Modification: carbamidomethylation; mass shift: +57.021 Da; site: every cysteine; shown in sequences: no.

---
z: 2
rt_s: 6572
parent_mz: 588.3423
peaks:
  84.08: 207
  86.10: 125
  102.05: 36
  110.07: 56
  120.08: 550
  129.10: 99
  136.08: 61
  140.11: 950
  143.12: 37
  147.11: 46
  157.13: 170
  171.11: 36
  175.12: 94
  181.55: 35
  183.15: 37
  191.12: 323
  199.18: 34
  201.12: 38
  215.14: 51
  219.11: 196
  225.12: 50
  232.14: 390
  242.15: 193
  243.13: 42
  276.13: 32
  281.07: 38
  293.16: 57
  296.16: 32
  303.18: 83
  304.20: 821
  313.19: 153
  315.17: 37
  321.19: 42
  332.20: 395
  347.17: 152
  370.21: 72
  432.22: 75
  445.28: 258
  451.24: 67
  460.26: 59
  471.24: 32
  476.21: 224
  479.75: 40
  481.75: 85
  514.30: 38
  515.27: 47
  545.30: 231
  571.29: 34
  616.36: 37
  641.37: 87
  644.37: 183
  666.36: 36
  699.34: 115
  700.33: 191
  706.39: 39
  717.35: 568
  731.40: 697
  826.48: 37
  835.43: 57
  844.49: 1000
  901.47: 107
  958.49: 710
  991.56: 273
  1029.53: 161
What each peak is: 303.18 = y2, 432.22 = y3, 545.30 = y4, 644.37 = y5, 731.40 = y6, 844.49 = y7, 991.56 = y8, 332.20 = b2, 445.28 = b3, 826.48 = y7-H2O, 315.17 = b2-NH3, 514.30 = b4-H2O, 157.13 = a1, 304.20 = a2, 201.12 = int. LS, 215.14 = int. LE-CO, 225.12 = int. LE-H2O, 243.13 = int. LE, 86.10 = immonium L/I, 102.05 = immonium E, 120.08 = immonium F
Candidate: K(prop)FLSVLERQ
Probability: 90%
Modifications: propionylation on K1
Elemental formula: C54H90N14O15
Monoisotopic mass: 1174.6710 Da
Precursor error: -0.8 ppm
Cleavages seen: 7 of 8
Source protein: Epoxide hydrolase 1 (EPHX1, P07099)
Residues: 447-455
Order taken from the database: R8-Q9

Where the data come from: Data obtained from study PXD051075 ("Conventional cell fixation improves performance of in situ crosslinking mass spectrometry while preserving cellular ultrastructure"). The study's record names Escherichia coli and Homo sapiens. Conditions of this sample: strain: A549; material: cells; treatment: 4% formaldehyde fixation; dose: 1 mM labeling reagent; time: 30 min labeling; medium: Ham's F-12K with 10% FBS. Digestion protease: trypsin. Fragment spectra were generated by HCD and measured on Orbitrap Eclipse.